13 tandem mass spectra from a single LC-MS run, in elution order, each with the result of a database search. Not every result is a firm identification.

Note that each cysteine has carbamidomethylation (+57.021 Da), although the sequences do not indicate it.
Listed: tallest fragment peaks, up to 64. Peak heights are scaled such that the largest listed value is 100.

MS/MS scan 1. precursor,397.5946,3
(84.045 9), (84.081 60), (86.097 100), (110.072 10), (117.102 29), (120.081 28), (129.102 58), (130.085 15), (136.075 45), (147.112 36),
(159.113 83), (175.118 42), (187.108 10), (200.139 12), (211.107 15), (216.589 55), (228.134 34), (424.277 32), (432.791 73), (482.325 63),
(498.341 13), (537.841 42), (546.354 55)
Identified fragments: imm L/I 86.10; y7^2 432.79; y8^2 482.33; y9^2 546.35; y9-17^2 537.84; y1 175.12; b2 228.13; y7-17^2 424.28; b2-17 211.11; y4 498.34; a2 200.14; imm Q-17 84.05
Proposed sequence: VQVPLRPLLR, probability 0.99
PTMs: none | Taxon: Streptococcus mutans | Precursor neutral mass: 1189.762 Da | Residues the ladder does not order: P4-R6, P7-L9

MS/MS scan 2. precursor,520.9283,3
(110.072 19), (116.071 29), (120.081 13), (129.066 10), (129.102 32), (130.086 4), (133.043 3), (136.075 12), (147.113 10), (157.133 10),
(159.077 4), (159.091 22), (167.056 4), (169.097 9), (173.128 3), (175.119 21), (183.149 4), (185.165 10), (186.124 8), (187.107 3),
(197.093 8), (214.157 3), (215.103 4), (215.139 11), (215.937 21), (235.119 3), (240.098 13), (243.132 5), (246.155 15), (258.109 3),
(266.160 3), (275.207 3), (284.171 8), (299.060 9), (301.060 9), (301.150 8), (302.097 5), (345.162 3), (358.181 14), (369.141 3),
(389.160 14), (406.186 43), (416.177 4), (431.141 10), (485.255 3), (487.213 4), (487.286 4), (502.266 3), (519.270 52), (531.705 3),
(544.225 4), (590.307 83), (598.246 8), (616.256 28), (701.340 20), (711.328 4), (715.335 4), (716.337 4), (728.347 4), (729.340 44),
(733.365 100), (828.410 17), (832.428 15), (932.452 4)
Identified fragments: none made
Proposed sequence: no reliable match
Precursor neutral mass: 1559.763 Da

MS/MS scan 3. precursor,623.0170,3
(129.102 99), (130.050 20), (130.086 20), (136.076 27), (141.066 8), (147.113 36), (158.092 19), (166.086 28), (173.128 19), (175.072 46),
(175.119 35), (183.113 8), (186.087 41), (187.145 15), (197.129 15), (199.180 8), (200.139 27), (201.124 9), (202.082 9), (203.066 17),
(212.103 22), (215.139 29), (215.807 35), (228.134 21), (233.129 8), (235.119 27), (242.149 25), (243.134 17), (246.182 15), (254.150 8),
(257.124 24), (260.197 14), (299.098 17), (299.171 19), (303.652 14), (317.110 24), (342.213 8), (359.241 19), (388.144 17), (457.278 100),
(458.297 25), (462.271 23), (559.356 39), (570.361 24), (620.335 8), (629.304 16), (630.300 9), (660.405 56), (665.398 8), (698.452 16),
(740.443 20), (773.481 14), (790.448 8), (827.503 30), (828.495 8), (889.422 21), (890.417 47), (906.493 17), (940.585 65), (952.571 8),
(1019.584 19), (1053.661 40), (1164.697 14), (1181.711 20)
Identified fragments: none made
Proposed sequence: not identified
Precursor neutral mass: 1866.029 Da

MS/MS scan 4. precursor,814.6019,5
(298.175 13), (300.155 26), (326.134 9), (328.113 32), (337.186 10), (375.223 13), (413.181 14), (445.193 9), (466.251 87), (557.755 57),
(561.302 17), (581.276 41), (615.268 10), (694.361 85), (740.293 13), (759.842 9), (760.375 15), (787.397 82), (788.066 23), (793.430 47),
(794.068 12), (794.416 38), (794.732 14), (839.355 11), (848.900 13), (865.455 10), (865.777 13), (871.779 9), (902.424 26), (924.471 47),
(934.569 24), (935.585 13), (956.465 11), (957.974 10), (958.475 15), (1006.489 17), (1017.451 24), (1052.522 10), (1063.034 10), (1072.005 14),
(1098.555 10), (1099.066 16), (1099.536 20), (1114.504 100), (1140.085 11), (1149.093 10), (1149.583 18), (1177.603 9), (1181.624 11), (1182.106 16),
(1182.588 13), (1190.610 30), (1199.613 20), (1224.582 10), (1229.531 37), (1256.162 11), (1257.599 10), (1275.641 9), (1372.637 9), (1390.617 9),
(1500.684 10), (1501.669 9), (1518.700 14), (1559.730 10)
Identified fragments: y9 1114.50; y6 787.40; y9^2 557.76; y10 1229.53; int. DPD 328.11; b21-18^2 1190.61; y7 902.42; b8 934.57; y8 1017.45; b21^2 1199.61; y4 561.30; b17^2 1006.49; b19^2+i 1099.07; b16^2+i 958.48; int. PEW 413.18; int. PDDPEW 740.29; y3 375.22; b20-18^2 1140.09; y10^2 615.27; b19^2 1098.56; b20^2 1149.09; b16^2 957.97; b18^2 1063.03; int. TEVD 445.19
Proposed sequence: LQKPKPIEPEDLDCNHPIATTITEVDPDDPEWVEK, probability 0.90
PTMs: only the fixed ones | Taxon: Streptococcus mutans | Precursor neutral mass: 4067.973 Da | Residues the ladder does not order: L1-E8, P9-H16, I22-V25, P30-E31, V33-K35
Another precursor seems to contribute: EGLMTTIHAYTGDQMVLDGPHR [z=3] - b3 300.16; y4 466.25; y5 581.28; y6 694.36; y7 793.43; y8 924.47; y9 1052.52; y11 1224.58; y14 1559.73

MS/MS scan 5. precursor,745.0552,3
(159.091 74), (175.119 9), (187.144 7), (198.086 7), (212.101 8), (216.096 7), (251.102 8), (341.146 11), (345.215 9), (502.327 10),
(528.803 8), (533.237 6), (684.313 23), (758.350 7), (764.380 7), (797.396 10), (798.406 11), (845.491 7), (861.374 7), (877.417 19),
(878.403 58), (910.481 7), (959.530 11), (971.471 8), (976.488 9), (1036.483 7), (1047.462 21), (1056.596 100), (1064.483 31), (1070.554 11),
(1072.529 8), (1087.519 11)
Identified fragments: y9 1056.60; imm W 159.09; b8 878.40; b9 1064.48; b9-17 1047.46; int. PNE 341.15; y4 502.33; y9^2 528.80; b8-17 861.37; a9 1036.48; y3^2 187.14
Proposed sequence: KAYNETGNWLPNETLEIIK, probability 0.90
PTMs: none | Taxon: Streptococcus mutans | Precursor neutral mass: 2232.144 Da | Residues the ladder does not order: K1-N8, P11-L15, I17-K19

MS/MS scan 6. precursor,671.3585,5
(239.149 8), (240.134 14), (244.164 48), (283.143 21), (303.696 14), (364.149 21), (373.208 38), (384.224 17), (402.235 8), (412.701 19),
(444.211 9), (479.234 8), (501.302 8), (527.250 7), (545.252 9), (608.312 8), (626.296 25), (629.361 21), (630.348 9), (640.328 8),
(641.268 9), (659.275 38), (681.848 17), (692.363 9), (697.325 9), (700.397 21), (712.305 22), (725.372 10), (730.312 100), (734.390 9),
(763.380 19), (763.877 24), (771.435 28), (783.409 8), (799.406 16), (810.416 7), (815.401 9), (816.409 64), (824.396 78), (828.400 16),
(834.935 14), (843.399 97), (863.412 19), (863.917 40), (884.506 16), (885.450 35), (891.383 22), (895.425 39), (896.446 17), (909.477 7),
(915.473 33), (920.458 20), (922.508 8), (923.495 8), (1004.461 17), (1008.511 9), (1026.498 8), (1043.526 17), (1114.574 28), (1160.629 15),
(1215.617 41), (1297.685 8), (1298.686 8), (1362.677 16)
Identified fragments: none made
Proposed sequence: unidentified
Precursor neutral mass: 3351.756 Da
Part of the spectrum fits: HTAAYDALIAEYFTAQVGEEKPEK [z=4] - y3 373.21; y4 501.30; y5 630.35; b6 659.28; b7 730.31; y7 816.41; b8 843.40; y8 915.47; y10 1114.57; y11 1215.62

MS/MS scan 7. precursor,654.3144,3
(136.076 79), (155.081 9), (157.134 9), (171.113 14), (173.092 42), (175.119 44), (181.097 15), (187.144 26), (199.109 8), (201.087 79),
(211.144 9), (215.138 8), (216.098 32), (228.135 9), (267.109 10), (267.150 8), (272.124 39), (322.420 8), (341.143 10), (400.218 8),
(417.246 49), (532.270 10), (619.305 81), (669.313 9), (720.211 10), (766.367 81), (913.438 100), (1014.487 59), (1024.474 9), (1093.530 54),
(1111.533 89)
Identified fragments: y7 913.44; y9 1111.53; y5 619.31; y6 766.37; b2 201.09; imm Y 136.08; y8 1014.49; y9-18 1093.53; y3 417.25; y1 175.12; a2 173.09; b3 272.12; int. NT 216.10; int. PT-18 181.10; int. PT-28 171.11; y4 532.27; int. IN 228.14; b7-18 669.31; y3-17 400.22; int. PT 199.11
Proposed sequence: AEAINTSYPTFFSDLER, probability 0.99
PTMs: none | Taxon: Streptococcus mutans | Precursor neutral mass: 1959.921 Da | Residues the ladder does not order: A1-E2, I4-Y8, L15-E16

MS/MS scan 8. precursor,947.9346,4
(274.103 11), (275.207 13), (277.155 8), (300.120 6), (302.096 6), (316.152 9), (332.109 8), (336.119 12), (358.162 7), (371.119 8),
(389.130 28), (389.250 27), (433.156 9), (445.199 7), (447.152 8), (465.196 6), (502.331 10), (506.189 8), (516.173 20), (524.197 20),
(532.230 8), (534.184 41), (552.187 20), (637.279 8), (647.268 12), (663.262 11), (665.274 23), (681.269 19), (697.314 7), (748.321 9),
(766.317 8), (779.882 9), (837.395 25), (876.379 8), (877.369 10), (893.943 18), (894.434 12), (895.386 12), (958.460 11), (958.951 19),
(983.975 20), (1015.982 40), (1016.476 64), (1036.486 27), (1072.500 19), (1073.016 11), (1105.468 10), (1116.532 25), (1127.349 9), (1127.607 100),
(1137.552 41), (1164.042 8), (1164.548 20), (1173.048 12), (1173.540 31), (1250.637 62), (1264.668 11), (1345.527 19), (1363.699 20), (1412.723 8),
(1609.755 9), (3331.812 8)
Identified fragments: y9 1127.61; y16^2+i 1016.48; b5-18 534.18; y16^2 1015.98; y19^2+i 1173.54; b4 389.13; y3 389.25; y13^2 837.40; b6 665.27; y19-17^2 1164.55; b5 552.19; a5 524.20; y16-64^2 983.98; b12 1345.53; y14^2 893.94; y2 275.21; y19^2 1173.05; b8-18 895.39; b6-18 647.27; int. GDY 336.12; b3 274.10; y10 1264.67; y15^2 958.46; y4 502.33; b7-18 748.32; y12^2 779.88; int. TDTD 433.16; a6 637.28; int. YI 277.16; int. DTD 332.11; y19-18^2 1164.04; b7 766.32; b4-18 371.12; int. LDE 358.16; int. TFTD 465.20; int. EGD 302.10
Proposed sequence: SEGDYITFTDTDVNSLDEIDM(+15.99)FHPTYTYINKK, probability 0.99
PTMs: oxidation on M21 | Taxon: Streptococcus mutans | Precursor neutral mass: 3787.709 Da | Residues the ladder does not order: S1-G3, F8-D12, N14-L16, M21-F22, P24-Y28

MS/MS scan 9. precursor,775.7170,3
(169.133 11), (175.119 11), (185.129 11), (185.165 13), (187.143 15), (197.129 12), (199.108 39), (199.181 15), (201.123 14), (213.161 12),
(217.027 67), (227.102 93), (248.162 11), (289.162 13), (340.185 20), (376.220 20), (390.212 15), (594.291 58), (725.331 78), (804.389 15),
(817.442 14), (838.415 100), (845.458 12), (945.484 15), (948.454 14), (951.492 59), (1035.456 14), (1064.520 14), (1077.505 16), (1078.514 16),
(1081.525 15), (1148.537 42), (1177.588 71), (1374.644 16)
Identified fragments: y7 838.42; int. PE 227.10; y6 725.33; y10 1177.59; y8 951.49; y5 594.29; b10 1148.54; int. PE-28 199.11; int. PEI 340.19; y3 376.22; b12 1374.64; b9+i 1078.51; b9 1077.51; y19^2 1081.53; b8 948.45
Proposed sequence: YKGIDLEEEAPEIIMSMTQK, probability 0.90
PTMs: none | Taxon: Streptococcus mutans | Precursor neutral mass: 2324.129 Da | Residues the ladder does not order: K2-E8, P11-E12, S16-M17, T18-K20

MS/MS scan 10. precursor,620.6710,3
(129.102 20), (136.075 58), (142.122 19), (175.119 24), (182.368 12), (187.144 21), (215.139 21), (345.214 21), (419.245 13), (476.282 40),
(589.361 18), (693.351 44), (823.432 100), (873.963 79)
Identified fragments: y14^2 823.43; y15^2 873.96; y1 175.12; a2 187.14; b2 215.14
Proposed sequence: ITVINDM(+15.99)AQKQLNVTR, probability 0.60
Precursor neutral mass: 1858.991 Da

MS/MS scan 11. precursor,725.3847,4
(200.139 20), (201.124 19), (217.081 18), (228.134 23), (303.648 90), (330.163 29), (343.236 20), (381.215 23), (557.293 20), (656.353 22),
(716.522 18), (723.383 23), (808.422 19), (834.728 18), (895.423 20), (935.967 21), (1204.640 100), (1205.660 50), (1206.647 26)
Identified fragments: y11 1204.64; b3 330.16; int. VQ 228.13; y3 381.22; b6 656.35; y17^2 935.97; y2-18 200.14; b5 557.29; y2-17 201.12; b2 217.08
Proposed sequence: TDLVQVTASLEALSEHPLSQAIVDYAK, probability 0.90
PTMs: none | Taxon: Streptococcus mutans | Precursor neutral mass: 2897.510 Da | Residues the ladder does not order: T1-D2, V4-Q5, T7-L10, E11-H16, P17-D24, Y25-K27

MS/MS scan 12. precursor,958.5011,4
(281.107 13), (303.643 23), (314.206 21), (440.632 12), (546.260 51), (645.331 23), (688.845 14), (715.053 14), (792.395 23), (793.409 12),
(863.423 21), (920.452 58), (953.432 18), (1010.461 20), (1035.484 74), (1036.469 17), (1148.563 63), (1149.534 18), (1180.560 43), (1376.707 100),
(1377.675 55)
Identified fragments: y10 1035.48; y11 1148.56; y9 920.45; y5 546.26; y7 792.40; y6 645.33; b3 314.21
Proposed sequence: SILLSMGQTVDIIDTNIKEGDVVQIIDGAFVGQEGR, probability 0.60
Precursor neutral mass: 3829.975 Da

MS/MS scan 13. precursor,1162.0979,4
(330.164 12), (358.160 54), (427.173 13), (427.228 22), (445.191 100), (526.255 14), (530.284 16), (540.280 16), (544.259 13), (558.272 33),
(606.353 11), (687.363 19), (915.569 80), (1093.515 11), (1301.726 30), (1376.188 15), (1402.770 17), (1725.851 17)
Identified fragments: b4 445.19; y8 915.57; int. IDE 358.16; b5 558.27; y12 1301.73; int. PLTDLF 687.36; y13 1402.77; b4-18 427.17; int. LTD 330.16; y5 606.35
Proposed sequence: SIDEIVPLTDLFFEEFPELSKEEKEFMTGETVPIVLQAFK, probability 0.60
Precursor neutral mass: 4644.362 Da

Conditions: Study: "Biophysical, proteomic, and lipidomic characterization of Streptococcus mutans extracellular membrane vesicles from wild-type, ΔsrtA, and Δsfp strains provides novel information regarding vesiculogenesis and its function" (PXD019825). Material from Streptococcus mutans serotype C was analysed. Sample conditions: material: cytoplasmic membrane; medium: Terleckyj defined medium; genotype: srtA deletion. Protein cleavage by trypsin. Instrument for these spectra: Q Exactive HF.